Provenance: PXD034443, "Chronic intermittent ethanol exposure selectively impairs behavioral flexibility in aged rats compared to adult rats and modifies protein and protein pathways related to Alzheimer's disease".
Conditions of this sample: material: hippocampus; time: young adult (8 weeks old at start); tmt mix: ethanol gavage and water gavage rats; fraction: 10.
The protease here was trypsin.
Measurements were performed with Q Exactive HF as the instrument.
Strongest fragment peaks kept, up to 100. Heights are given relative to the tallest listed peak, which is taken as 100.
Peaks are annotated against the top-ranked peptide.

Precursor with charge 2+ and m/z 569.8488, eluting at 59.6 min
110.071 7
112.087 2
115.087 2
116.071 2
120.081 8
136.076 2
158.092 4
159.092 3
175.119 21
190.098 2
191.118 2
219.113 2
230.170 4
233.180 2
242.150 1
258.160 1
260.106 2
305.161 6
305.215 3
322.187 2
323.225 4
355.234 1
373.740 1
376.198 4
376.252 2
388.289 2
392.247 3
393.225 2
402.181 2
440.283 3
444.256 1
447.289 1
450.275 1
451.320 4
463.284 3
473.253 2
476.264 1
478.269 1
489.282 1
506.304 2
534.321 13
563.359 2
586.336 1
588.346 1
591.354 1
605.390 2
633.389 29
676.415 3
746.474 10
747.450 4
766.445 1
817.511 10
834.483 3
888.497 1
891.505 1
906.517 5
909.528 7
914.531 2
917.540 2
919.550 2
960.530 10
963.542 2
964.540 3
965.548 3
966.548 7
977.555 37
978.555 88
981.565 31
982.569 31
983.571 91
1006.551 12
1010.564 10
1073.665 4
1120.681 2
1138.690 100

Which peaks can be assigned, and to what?
imm R-NH3: 112.087
imm F: 120.081
y1-NH3: 158.092
y1: 175.119
y2-NH3: 305.161
whole tag: 305.215
y2: 322.187
y3-NH3: 376.198
b1: 392.247
y3: 393.225
b2: 463.284
y4-NH3: 489.282
y4: 506.304
b3: 534.321
y5-NH3: 588.346
a4: 605.390
b4: 633.389
y6: 676.415
b5: 746.474
y7: 747.450
b6: 817.511
precursor: 1138.690

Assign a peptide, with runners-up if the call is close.
[+304.2071]-SAAVIAFR (confidence 99%)